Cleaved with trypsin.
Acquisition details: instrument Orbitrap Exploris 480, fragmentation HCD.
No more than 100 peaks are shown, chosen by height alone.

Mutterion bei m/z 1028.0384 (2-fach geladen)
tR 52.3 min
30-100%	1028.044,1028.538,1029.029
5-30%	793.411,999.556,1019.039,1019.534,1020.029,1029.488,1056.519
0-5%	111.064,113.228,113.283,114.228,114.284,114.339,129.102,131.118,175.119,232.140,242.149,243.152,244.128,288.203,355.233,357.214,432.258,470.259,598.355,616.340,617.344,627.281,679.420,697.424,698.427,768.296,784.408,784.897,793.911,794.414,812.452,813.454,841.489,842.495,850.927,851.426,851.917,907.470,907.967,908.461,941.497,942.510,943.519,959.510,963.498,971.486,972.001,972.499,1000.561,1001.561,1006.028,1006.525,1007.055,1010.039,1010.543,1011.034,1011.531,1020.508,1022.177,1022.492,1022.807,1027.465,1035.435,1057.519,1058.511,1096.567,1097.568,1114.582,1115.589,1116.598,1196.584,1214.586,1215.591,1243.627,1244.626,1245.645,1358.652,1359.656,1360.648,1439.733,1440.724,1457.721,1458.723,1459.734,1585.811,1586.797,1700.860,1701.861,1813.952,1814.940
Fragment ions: [(175.119, "y1 +R"), (232.140, "y2 +G"), (432.258, "y4 +SL"), (616.340, "y6 +PS"), (841.489, "y8 +PK"), (999.556, "y10 +GT"), (1114.582, "y11 +N[+0.9840]"), (1243.627, "y12 +E"), (1358.652, "y13 +D"), (1457.721, "y14 +V"), (1585.811, "y15 +K"), (793.411, "y15 2+"), (850.927, "y16 2+ +N[+0.9840]"), (907.470, "y17 2+ +L"), (242.149, "b2 +LQ"), (355.233, "b3 +L"), (470.259, "b4 +N[+0.9840]"), (598.355, "b5 +K"), (697.424, "b6 +V"), (812.452, "b7 +D"), (941.497, "b8 +E"), (1056.519, "b9 +N[+0.9840]"), (1214.586, "b11 +GT"), (1439.733, "b13 +PK"), (1096.567, "y11-H2O"), (784.408, "y15-H2O 2+"), (784.897, "y15-NH3 2+"), (1196.584, "b11-H2O"), (1019.039, "prec-H2O 2+"), (1028.044, "prec 2+"), (244.128, "internal N[+0.9840]K"), (357.214, "internal LN[+0.9840]K"), (243.152, "b2 iso1"), (617.344, "y6 iso1"), (698.427, "b6 iso1"), (793.911, "y15 2+ iso1"), (794.414, "y15 2+ iso2"), (813.454, "b7 iso1"), (842.495, "y8 iso1"), (851.426, "y16 2+ iso1"), (907.967, "y17 2+ iso1"), (908.461, "y17 2+ iso2"), (1000.561, "y10 iso1"), (1001.561, "y10 iso2"), (1019.534, "prec-H2O 2+ iso1"), (1020.029, "prec-H2O 2+ iso2"), (1028.538, "prec 2+ iso1"), (1057.519, "b9 iso1"), (1097.568, "y11-H2O iso1"), (1115.589, "y11 iso1"), (1116.598, "y11 iso2"), (1215.591, "b11 iso1"), (1244.626, "y12 iso1"), (1359.656, "y13 iso1"), (1440.724, "b13 iso1"), (1458.723, "y14 iso1"), (1459.734, "y14 iso2")]
Candidate: LQLN[+0.9840]KVDEN[+0.9840]GTPKPSSLGR [99%]
PTMs: deamidation on N4 and deamidation on N9; Error: -1.0 ppm; Cleavages seen: 13 of 18; Measured neutral mass: 2054.062 Da